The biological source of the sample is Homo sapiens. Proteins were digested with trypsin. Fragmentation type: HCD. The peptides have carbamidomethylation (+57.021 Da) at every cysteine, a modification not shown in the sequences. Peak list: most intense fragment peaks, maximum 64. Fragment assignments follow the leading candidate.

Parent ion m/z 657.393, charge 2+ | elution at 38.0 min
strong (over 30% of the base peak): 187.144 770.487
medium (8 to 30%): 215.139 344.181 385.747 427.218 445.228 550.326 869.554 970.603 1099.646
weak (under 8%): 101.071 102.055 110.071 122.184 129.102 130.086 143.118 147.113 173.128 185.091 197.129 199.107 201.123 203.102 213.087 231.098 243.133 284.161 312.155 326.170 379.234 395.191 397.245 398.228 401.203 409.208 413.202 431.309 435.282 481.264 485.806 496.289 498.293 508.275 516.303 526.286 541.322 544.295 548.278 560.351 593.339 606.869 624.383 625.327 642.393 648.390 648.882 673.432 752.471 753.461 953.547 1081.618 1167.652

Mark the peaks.
y1 +K 147.113, y3 +RK 431.309, y4 +E 560.351, y5 +L 673.432, y6 +P 770.487, y6^2 385.747, y7 +V 869.554, y7^2 435.282, y8 +T 970.603, y8^2 485.806, y9 +E 1099.646, y9^2 550.326, y10^2 +L 606.869, b2 +TL 215.139, b3 +E 344.181, b4 +T 445.228, b5 +V 544.295, y1-18 129.102, y1-17 130.086, y6-18 752.471, y6-17 753.461, y9-18^2 541.322, b2-18 197.129, b3-18 326.170, b4-18 427.218, b5-18 526.286, a2 187.144, a5 516.303, prec-18^2 648.390, prec-17^2 648.882, TV-28 internal 173.128, TV internal 201.123, ET-28 internal 203.102, ET-18 internal 213.087, ET internal 231.098, LE internal 243.133, PLER internal 496.289, PLERK internal 624.383, imm E 102.055

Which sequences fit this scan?
1) TLETVPLERKK, probability 0.99

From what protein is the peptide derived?
Heterogeneous nuclear ribonucleoproteins A2/B1 (HNRNPA2B1, P22626), residues 4 to 14.

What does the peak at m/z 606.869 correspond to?
The ion at m/z 606.869 is y10^2, corresponding to the last 10 residues (LETVPLERKK), charge 2+.

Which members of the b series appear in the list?
b2, b3, b4 and b5.

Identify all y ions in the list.
y1, y3, y4, y5, y6, y7, y8, y9 and y10.